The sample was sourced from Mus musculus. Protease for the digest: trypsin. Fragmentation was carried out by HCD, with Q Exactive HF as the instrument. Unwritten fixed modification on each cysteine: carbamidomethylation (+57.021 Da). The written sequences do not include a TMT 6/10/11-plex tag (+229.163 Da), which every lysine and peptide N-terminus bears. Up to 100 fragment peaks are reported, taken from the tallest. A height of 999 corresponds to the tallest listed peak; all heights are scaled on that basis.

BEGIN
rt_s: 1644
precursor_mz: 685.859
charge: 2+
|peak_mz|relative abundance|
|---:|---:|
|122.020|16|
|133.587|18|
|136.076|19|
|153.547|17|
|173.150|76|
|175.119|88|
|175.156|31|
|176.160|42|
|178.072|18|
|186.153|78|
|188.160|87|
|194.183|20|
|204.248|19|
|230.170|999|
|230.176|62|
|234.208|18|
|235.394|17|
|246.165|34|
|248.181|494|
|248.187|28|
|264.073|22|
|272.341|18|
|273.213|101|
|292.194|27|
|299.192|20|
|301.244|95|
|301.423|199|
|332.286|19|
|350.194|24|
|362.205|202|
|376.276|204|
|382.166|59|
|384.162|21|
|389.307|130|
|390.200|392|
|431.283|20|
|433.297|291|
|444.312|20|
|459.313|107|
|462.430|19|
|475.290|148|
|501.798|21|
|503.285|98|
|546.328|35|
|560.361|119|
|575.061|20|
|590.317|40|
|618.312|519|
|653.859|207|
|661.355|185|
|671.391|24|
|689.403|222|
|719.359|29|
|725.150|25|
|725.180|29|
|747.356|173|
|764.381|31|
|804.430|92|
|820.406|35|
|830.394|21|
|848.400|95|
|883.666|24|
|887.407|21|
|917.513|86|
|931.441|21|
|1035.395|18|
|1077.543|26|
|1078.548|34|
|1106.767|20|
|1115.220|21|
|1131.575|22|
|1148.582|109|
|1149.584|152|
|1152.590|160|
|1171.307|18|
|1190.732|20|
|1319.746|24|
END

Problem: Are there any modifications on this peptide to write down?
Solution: Yes, the peptide is modified: oxidation on M6.

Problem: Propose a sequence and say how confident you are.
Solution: {"CIDETM(ox)K": "98%"}

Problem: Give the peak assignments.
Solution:
376.276 y1
390.200 b1
503.285 b2
618.312 b3
747.356 b4
848.400 b5
459.313 y2-CH4SO
560.361 y3-CH4SO
689.403 y4-CH4SO
804.430 y5-CH4SO
917.513 y6-CH4SO
830.394 b5-H2O
931.441 b6-CH4SO
362.205 a1
475.290 a2
590.317 a3
719.359 a4
820.406 a5
653.859 parent-CH4SO++
230.170 whole tag